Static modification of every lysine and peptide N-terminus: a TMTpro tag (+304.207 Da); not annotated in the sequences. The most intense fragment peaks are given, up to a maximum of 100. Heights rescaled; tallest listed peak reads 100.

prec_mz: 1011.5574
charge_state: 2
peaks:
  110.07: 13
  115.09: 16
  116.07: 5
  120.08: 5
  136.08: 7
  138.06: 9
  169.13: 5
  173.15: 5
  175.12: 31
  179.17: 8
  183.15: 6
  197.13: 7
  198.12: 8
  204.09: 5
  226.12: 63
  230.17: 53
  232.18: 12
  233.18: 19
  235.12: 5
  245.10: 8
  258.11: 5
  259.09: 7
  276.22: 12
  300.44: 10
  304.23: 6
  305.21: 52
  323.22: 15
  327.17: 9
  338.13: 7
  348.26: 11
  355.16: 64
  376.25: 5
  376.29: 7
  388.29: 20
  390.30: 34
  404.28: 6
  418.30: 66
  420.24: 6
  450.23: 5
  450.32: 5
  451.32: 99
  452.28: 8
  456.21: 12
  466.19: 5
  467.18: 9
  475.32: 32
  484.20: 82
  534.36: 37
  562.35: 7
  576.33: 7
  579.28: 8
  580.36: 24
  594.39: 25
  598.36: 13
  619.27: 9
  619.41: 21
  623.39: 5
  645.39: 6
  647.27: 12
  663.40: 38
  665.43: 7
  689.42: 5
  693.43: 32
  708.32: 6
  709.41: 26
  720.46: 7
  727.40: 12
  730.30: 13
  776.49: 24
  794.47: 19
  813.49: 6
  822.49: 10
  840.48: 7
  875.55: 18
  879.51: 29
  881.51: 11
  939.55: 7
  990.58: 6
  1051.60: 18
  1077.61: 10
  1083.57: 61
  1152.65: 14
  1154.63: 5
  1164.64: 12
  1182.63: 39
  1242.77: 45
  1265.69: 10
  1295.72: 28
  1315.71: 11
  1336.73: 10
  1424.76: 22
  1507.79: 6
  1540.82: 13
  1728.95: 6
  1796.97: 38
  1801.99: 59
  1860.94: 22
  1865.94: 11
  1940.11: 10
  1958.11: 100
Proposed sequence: LGFATSSDVIEM(ox)K - 0.99
Chemical formula: C77[13C]14H150N16[15N]4O28S
Explained intensity: 40%
Cleavages seen: 10 of 12
From protein: Exosome RNA helicase MTR4 (MTREX, P42285)
Taxon: Homo sapiens
Order taken from the database: F3-A4, S7-D8
Interpreted peaks: y(1) (451.32), y(2) (598.36), y(3) (727.40), y(4) (840.48), y(5) (939.55), b(1) (418.30), b(2) (475.32), b(4) (693.43), b(5) (794.47), b(6) (881.51), b(8) (1083.57), b(9) (1182.63), b(10) (1295.72), b(11) (1424.76), y(2)-CH4SO (534.36), y(3)-CH4SO (663.40), y(4)-CH4SO (776.49), y(5)-CH4SO (875.55), y(6)-CH4SO (990.58), y(7)-CH4SO (1077.61), y(8)-CH4SO (1164.64), y(9)-CH4SO (1265.69), y(10)-CH4SO (1336.73), y(12)-CH4SO (1540.82), b(12)-CH4SO (1507.79), a(1) (390.30), a(3) (594.39), a(4) (665.43), a(9) (1154.63), Imm-F (120.08), cleaved tag (305.21)

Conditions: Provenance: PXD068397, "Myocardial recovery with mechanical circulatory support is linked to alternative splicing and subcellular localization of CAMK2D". The biological material was derived from Homo sapiens. Cleavage enzyme: trypsin. Tandem mass spectra were obtained on Q Exactive HF-X. Fragment m/z values are singly charged equivalents where a charge could be assigned, and as recorded otherwise.